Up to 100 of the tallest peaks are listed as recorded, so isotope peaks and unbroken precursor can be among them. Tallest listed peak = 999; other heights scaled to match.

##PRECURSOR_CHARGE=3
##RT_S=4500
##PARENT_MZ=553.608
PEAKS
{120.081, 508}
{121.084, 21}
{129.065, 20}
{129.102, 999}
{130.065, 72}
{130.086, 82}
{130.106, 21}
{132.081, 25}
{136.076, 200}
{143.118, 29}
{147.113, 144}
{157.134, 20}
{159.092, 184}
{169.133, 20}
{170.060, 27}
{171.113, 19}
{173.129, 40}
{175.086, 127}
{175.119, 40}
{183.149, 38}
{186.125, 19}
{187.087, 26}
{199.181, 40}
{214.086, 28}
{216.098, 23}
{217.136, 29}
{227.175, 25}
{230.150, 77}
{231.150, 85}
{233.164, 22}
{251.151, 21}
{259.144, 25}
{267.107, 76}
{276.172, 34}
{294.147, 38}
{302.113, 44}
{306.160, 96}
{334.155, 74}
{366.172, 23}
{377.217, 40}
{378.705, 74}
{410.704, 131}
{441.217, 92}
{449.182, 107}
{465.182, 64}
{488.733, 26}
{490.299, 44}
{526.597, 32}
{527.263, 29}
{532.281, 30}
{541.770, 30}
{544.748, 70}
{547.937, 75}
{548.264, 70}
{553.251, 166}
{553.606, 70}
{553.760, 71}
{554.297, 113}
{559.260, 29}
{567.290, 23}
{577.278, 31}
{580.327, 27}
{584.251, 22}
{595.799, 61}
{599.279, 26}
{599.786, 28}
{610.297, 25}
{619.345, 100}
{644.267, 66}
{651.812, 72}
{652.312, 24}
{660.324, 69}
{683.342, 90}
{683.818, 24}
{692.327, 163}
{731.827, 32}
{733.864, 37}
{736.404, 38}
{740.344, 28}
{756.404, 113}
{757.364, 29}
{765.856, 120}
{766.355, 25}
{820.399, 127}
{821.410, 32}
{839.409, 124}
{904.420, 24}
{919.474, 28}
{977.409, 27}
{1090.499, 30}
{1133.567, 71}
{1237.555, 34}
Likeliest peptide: KFWDYVHEIFM(ox)K
Estimated probability: 0.99
Other contenders: none found
Modified residues: oxidation on M11
Chemical formula: C81H111N17O19S
Theoretical neutral mass: 1657.7963 Da
Explained intensity: 71%
Neutral mass: 1657.802 Da
Residues whose order the peaks leave open: E8-I9
Matched peaks: y1 = 147.113 | y2 = 294.147 | y3 = 441.217 | y5 = 683.342 | y6 = 820.399 | y6 2+ = 410.704 | y7 = 919.474 | y8 2+ = 541.770 | y9 2+ = 599.279 | y10 2+ = 692.327 | y11 2+ = 765.856 | b2 = 276.172 | b4 = 577.278 | b5 = 740.344 | b6 = 839.409 | b7 2+ = 488.733 | y1-H2O = 129.102 | y1-NH3 = 130.086 | y2-CH4SO = 230.150 | y3-CH4SO = 377.217 | y4-CH4SO = 490.299 | y5-CH4SO = 619.345 | y6-CH4SO = 756.404 | y6-CH4SO 2+ = 378.705 | y9-CH4SO = 1133.567 | y10-CH4SO 2+ = 660.324 | y10-NH3 2+ = 683.818 | b2-NH3 = 259.144 | b4-H2O = 559.260 | b8-NH3 2+ = 544.748 | precursor-NH3 3+ = 547.937 | precursor 3+ = 553.606 | int HE = 267.107 | int WD = 302.113 | int FW-CO = 306.160 | int FW = 334.155 | int FWD = 449.182 | int HEIF = 527.263 | imm F = 120.081 | imm Y = 136.076 | imm W = 159.092 | imm F M+1 = 121.084 | y1-H2O M+1 = 130.106 | y9 2+ M+1 = 599.786 | y11 2+ M+1 = 766.355 | y6 M+1 = 821.410

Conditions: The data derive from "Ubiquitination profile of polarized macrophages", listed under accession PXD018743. Sample: Mus musculus. Experimental condition: material: macrophages; treatment: lipopolysaccharide; extract: K-ε-GG ubiquitin remnant peptide enrichment. Cleaved with trypsin. Setup: Q Exactive, HCD.